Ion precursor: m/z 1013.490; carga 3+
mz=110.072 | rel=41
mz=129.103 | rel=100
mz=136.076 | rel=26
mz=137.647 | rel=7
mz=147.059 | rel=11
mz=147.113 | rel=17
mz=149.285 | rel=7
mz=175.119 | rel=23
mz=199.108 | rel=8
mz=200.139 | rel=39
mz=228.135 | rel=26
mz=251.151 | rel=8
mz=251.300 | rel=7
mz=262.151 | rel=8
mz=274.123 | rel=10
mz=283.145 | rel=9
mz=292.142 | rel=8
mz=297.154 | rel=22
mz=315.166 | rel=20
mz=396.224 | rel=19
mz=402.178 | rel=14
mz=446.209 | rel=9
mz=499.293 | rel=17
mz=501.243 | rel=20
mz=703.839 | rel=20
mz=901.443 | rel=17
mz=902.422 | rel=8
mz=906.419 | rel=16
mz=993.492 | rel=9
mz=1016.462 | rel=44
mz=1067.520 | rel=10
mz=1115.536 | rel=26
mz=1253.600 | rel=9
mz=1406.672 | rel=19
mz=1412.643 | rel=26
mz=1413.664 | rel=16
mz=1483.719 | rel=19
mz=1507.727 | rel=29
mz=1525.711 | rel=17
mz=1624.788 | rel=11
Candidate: AKDGEEYIFHLIDTPGHVDFTYEVSR
Est. probability: 90%
Chemical formula: C138H200N34O44
Matched intensity: 50%
Bond coverage: 11 of 25
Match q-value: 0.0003
From protein: Elongation factor 4 (lepA, P37949)
Organism: Bacillus subtilis
Measured neutral mass: 3037.448 Da
Peak assignments:
175.119	y1+
262.151	y2+
901.443	y7+
1016.462	y8+
1115.536	y9+
1406.672	y12+
703.839	y12++
1507.727	y13+
993.492	y17++
200.139	b2+
315.166	b3+
906.419	b8+
297.154	b3-H2O+
199.108	internal TP
251.151	internal HL
292.142	internal PGH
110.072	immonium H
136.076	immonium Y

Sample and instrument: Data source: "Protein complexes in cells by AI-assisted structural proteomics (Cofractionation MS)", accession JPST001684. This one is from Bacillus subtilis subsp. subtilis str. 168. Sample details: strain: 168. The proteins had been digested by trypsin. What were the spectra measured on? Q Exactive.